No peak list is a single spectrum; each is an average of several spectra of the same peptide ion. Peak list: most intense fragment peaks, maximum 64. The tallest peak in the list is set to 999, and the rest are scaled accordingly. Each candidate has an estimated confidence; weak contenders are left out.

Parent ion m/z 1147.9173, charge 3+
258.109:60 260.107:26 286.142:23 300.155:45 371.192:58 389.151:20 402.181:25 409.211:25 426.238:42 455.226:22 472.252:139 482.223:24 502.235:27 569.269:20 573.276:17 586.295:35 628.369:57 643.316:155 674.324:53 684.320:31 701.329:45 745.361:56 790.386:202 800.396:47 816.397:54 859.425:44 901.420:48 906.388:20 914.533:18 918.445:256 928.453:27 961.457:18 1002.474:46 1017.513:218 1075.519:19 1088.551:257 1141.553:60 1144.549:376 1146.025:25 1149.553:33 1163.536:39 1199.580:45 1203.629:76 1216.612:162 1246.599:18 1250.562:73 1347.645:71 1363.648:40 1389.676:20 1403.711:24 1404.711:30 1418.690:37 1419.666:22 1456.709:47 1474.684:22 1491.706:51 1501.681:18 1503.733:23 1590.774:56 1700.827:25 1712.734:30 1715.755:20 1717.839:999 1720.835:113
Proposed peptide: IYVQKGIYDQFVNRLGEAMQAVQFGNPAER
Posterior probability: 0.90
PTMs: none
Calculated mass: 3440.7299 Da
Intensity explained: 63%
Bonds covered: 11 of 29
Order not shown by the fragments: I1-R14, L15-E17, P27-R30
Ion assignments: 472.252 -> y4 | 586.295 -> y5 +N | 643.316 -> y6 +G | 790.386 -> y7 +F | 918.445 -> y8 +Q | 1017.513 -> y9 +V | 1088.551 -> y10 +A | 1216.612 -> y11 +Q | 1347.645 -> y12 +M | 674.324 -> y12²⁺ | 1418.690 -> y13 +A | 1717.839 -> y16 +LGE | 859.425 -> y16²⁺ | 455.226 -> y4-NH3 | 569.269 -> y5-NH3 | 901.420 -> y8-NH3 | 1199.580 -> y11-NH3 | 701.329 -> y13-NH3²⁺ | 258.109 -> int. GEA | 260.107 -> int. MQ | 300.155 -> int. LGE | 371.192 -> int. LGEA | 389.151 -> int. GEAM | 402.181 -> int. AMQA

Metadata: Sample origin: Escherichia coli. Fragmentation used: HCD.